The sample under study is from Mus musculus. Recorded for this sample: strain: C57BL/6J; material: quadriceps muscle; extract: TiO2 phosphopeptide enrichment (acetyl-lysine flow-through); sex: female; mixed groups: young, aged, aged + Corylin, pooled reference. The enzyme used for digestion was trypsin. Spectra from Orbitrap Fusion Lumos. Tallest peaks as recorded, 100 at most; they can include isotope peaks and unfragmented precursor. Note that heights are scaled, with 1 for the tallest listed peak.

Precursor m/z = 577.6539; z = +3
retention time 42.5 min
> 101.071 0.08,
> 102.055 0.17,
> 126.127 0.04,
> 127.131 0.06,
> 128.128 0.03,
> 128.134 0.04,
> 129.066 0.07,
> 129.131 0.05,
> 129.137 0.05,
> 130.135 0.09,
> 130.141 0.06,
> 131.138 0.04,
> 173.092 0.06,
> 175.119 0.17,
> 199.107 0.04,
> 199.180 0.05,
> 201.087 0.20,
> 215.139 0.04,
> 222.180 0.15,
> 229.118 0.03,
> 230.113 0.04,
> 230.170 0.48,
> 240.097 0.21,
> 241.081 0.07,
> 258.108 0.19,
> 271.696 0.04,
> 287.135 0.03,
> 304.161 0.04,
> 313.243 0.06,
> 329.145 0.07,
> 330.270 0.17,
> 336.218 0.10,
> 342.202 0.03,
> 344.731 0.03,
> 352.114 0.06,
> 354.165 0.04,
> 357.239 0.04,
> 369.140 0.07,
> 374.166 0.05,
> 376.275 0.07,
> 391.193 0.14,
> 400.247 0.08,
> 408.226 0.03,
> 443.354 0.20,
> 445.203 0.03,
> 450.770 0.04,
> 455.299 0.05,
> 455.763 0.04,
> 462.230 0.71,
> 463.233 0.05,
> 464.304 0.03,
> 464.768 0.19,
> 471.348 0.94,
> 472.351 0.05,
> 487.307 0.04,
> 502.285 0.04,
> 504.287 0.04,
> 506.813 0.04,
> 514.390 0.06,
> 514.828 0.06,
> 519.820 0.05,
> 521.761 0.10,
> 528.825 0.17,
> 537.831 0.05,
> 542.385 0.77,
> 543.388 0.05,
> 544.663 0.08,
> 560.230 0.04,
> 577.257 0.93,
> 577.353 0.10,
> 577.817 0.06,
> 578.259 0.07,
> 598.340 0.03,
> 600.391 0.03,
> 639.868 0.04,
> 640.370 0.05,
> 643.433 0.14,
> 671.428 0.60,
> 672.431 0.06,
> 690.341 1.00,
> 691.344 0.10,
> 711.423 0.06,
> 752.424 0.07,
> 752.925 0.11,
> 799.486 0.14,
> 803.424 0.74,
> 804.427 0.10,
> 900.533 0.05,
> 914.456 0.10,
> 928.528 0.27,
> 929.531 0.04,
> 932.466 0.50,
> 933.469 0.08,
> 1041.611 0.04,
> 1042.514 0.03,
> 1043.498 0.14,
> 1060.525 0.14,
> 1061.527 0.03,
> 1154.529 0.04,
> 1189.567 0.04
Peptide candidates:
  K[TMT6plex]IAEQELLDASER, probability 98%
PTMs: a TMT 6/10/11-plex tag on K1 | Elemental formula: C71[13C]4H128N19[15N]O26 | Monoisotopic mass: 1729.9413 Da | Mass error: -0.8 ppm
Assigned peaks:
690.341,y6
471.348,b2
542.385,b3
803.424,y7
462.230,y4
671.428,b4
932.466,y8
230.170,cleaved tag
928.528,b6
240.097,int(EQ-H2O)
443.354,a2
201.087,int(AE)
464.768,b6++
258.108,int(EQ)
175.119,y1
330.270,a1
102.055,immonium E
1043.498,y9-NH3
643.433,a4
799.486,b5
1060.525,y9
391.193,y3
336.218,b4++
804.427,y7 isotope
521.761,y9-H2O++
691.344,y6 isotope
914.456,y8-H2O
130.135,reporter
101.071,immonium Q
400.247,b5++
933.469,y8 isotope
329.145,int(AEQ)
127.131,reporter
173.092,int(AE-CO)
514.390,a3
672.431,b4 isotope
130.141,reporter
900.533,a6
374.166,y3-NH3
543.388,b3 isotope
129.137,reporter
472.351,b2 isotope
463.233,y4 isotope
129.131,reporter
271.696,b3++
126.127,reporter
128.134,reporter
560.230,y5-NH3
304.161,y2
455.763,b6-H2O++
1041.611,b7
1189.567,y10
929.531,b6 isotope
230.113,int(EQ-CO)
131.138,reporter
287.135,y2-NH3
128.128,reporter
1042.514,y9-H2O
445.203,y4-NH3
342.202,int(LLD)
229.118,int(LD)
1061.527,y9 isotope